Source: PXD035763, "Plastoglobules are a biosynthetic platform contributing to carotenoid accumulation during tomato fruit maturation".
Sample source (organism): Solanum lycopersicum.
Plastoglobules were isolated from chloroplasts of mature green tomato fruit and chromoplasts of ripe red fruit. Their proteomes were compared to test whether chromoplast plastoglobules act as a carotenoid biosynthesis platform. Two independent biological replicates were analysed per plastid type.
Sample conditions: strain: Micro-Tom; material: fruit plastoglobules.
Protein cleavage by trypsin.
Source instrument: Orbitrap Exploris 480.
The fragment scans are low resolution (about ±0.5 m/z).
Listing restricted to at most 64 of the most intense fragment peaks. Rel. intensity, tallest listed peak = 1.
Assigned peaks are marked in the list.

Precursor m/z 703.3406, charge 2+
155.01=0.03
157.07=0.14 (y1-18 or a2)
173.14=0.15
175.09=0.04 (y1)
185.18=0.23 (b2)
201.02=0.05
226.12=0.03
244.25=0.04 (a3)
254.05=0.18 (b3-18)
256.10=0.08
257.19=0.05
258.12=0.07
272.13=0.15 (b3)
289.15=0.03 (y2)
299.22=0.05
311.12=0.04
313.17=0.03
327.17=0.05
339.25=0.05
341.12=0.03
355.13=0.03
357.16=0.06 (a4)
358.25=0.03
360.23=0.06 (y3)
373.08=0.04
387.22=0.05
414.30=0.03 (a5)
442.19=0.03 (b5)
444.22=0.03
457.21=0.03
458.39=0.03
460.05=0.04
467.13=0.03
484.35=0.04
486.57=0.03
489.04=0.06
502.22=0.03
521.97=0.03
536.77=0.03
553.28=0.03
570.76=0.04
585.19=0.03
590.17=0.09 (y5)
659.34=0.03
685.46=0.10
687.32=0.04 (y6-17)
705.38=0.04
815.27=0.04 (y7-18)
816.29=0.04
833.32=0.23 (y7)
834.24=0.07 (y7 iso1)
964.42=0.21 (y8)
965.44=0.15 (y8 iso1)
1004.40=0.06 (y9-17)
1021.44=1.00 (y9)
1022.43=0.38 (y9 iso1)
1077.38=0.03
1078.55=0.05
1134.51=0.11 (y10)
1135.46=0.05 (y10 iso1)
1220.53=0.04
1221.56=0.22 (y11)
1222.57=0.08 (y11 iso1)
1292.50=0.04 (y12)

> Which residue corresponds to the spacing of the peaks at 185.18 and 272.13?
It works out to 86.95, which fits serine (S) (residue mass 87.03).

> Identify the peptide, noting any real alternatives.
  LASIGMENTEANR	near certain, 99%

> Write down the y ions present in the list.
y1, y2, y3, y5, y7, y8, y9, y10, y11 and y12.

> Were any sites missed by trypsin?
Zero missed sites.

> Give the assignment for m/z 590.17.
m/z 590.17 = y5; the last 5 residues (TEANR), charge 1+.

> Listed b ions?
b2, b3 and b5.